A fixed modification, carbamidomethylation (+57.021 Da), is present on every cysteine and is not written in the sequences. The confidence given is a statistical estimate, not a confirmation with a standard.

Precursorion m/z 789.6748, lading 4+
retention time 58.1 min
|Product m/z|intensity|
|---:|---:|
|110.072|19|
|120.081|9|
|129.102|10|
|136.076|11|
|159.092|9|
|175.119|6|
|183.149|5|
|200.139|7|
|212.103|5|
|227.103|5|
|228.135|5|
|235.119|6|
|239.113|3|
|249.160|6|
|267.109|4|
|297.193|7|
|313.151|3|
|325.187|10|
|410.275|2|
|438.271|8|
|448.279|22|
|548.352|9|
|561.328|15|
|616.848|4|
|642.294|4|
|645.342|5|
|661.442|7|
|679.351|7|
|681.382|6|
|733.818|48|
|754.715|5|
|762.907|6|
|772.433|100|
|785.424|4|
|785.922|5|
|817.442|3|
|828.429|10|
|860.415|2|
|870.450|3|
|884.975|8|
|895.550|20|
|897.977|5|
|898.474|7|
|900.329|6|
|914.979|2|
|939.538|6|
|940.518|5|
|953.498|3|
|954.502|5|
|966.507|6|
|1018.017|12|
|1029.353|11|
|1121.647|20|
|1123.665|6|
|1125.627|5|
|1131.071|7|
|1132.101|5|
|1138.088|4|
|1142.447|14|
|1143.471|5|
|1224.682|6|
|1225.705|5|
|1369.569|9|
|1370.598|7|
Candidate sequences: {"RLGVQQSLGWVHYMIHEPEPHILLFR": "99%"}
Mass error: +1.6 ppm
Cleavages seen: 13 of 25
Taxon: Homo sapiens
Neutral mass: 3154.670 Da
Residues the ladder does not order: R1-G9, P18-E19, P20-H21, L23-F25
Identified fragments: 448.279 [y7^2]; 1121.647 [y9]; 895.550 [y7]; 110.072 [H immonium]; 561.328 [y9^2]; 1018.017 [b17^2]; 136.076 [Y immonium]; 828.429 [b14^2]; 159.092 [W immonium]; 548.352 [y4]; 120.081 [F immonium]; 884.975 [b15^2]; 898.474 [y14^2 iso1]; 1131.071 [b19^2]; 661.442 [y5]; 1224.682 [b11]; 939.538 [b9]; 762.907 [b13^2]; 175.119 [y1]; 681.382 [b12^2]; 966.507 [y15^2]; 1125.627 [b10]; 897.977 [y14^2]; 785.424 [parent-17^4]; 616.848 [y10-18^2]; 953.498 [b16^2]

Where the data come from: Biological source: Homo sapiens. Protein digestion was performed with trypsin. The technique used to fragment the peptides was HCD.